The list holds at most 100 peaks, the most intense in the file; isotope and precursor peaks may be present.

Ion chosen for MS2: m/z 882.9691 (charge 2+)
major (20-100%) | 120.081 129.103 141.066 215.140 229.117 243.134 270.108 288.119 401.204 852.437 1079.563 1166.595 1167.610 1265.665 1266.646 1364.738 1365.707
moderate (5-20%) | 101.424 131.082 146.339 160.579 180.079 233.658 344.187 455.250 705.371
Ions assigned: 705.371 = y6 | 852.437 = y7 +F | 1079.563 = y9 +NL | 1166.595 = y10 +S | 1265.665 = y11 +V | 1364.738 = y12 +V | 288.119 = b3 +GTE | 401.204 = b4 +I | 141.066 = b2-18 | 270.108 = b3-18 | 131.082 = a2 | 215.140 = internal-EI-28 | 243.134 = internal-EI | 120.081 = imm. F
Candidate sequences:
1) GTEIVVSNLFFNTPAR, probability 0.90
Mods: none
Elemental formula: C80H125N21O24
Precursor error: +1.7 ppm
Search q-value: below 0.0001
Source protein: DNA mismatch repair protein MutL (mutL, P49850)
Residues: 141-156
Observed mass: 1763.924 Da
Order taken from the database: G1-E3, N8-L9, F11-R16

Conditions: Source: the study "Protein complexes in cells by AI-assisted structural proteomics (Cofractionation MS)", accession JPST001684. Species: Bacillus subtilis subsp. subtilis str. 168. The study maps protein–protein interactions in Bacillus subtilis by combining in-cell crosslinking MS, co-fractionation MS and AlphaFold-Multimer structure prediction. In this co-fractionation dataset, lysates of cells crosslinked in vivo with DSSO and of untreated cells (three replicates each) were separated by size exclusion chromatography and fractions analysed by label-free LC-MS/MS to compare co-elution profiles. Conditions of this sample: strain: 168. Proteins were cut into peptides with trypsin. Mass spectrometer used: Q Exactive.